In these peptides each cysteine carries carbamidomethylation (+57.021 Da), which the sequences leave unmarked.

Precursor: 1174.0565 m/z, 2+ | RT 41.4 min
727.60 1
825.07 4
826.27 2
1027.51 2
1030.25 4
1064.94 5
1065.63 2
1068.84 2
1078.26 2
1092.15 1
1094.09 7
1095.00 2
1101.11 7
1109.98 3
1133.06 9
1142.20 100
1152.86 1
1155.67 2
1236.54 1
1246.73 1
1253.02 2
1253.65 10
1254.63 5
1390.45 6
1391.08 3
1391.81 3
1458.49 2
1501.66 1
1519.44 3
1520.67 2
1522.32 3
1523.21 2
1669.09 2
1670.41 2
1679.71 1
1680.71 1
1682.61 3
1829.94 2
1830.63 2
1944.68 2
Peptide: AM[+15.9949]WLFYEHPESDFFGAKQK
Probability: 0.99
Formula: C111H151N25O30S; Monoisotopic mass: 2346.0779 Da; Backbone bonds with an ion: 8 of 18; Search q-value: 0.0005; Protein's organism: Trichococcus patagoniensis; Neutral mass: 2346.098 Da; Order not fixed by the main ion series: A1-M2, W3-F5, P9-D12, F13-A16, K17-Q18
Identified fragments: y11 = 1253.65, b8 = 1094.09, b18++ = 1101.11, y12 = 1390.45, y11 isotope = 1254.63, y17++ = 1064.94, y7 = 825.07, b12 = 1522.32, y13 = 1519.44, y14 = 1682.61, b8 isotope = 1095.00, b16 = 1944.68, b12 isotope = 1523.21, y7 isotope = 826.27

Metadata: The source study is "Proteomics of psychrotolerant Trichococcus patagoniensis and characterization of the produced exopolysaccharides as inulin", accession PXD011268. Sample organism: Trichococcus patagoniensis. Conditions of this sample: strain: DSM 18806T; material: cells; treatment: growth at 30 °C; extract: French press lysate, in-gel tryptic digest; fraction: gel slice a. The protease here was trypsin. Tandem mass spectra were obtained on LTQ Orbitrap by means of CID fragmentation. Expect fragment mass errors of up to 0.5 m/z.